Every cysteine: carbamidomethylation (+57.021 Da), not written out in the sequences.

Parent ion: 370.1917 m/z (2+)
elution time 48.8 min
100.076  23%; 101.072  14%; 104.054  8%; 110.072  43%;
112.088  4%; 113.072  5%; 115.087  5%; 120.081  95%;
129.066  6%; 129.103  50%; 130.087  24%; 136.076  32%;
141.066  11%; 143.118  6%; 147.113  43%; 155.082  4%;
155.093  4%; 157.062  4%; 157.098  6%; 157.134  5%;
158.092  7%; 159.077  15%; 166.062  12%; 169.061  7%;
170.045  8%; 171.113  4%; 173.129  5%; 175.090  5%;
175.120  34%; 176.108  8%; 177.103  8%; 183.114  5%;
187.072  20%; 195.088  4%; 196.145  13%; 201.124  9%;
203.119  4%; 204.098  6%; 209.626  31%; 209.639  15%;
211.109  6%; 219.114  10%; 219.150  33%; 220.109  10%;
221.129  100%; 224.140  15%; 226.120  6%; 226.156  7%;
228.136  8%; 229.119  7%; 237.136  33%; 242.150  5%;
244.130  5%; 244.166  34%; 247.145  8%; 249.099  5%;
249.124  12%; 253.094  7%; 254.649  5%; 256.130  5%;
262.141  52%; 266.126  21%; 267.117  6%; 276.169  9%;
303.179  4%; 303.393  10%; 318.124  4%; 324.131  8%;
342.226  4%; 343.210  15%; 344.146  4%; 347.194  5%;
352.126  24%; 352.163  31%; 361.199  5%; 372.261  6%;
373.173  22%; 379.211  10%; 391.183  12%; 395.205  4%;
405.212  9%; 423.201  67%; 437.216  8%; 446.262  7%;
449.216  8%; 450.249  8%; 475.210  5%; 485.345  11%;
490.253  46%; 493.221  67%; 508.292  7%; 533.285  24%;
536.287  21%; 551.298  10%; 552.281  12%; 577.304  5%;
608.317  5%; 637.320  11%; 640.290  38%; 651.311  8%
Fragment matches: no ion series assigned
Suggested sequence: no confident match
Precursor neutral mass: 738.369 Da

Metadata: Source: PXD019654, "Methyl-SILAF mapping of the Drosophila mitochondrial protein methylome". Species of origin: Drosophila melanogaster. Digest: trypsin. Fragmentation = HCD.